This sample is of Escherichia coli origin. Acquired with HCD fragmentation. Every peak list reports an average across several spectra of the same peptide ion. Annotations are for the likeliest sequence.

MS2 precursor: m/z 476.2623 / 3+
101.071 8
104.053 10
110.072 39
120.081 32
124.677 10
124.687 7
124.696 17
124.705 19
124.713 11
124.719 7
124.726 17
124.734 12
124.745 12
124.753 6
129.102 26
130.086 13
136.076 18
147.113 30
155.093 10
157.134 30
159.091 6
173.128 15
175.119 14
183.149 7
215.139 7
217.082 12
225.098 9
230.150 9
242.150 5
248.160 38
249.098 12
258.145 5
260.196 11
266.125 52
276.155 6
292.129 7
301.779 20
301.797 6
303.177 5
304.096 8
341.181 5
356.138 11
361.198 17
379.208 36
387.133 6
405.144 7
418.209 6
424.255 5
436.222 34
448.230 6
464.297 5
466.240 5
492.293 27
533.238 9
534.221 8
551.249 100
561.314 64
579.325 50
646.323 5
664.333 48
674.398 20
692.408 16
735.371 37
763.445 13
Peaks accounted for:
147.113  y1+
248.160  y2+
436.222  y4+
551.249  y5+
664.333  y6+
735.371  y7+
266.125  b2+
379.208  b3+
492.293  b4+
579.325  b5+
692.408  b6+
763.445  b7+
129.102  y1-H2O+
130.086  y1-NH3+
230.150  y2-H2O+
418.209  y4-H2O+
533.238  y5-H2O+
534.221  y5-NH3+
646.323  y6-H2O+
249.098  b2-NH3+
361.198  b3-H2O+
561.314  b5-H2O+
674.398  b6-H2O+
464.297  a4+
242.150  internal-QL
304.096  internal-N(+0.98)GM
405.144  internal-N(+0.98)GMT
101.071  imm. Q
104.053  imm. M
110.072  imm. H
Candidate peptides: {"HQLLSIALN(+0.98)GMTK": "99%"}
Calculated mass: 1425.7650 Da
Share of listed intensity explained: 67%
Order not fixed by the main ion series: H1-Q2, G10-M11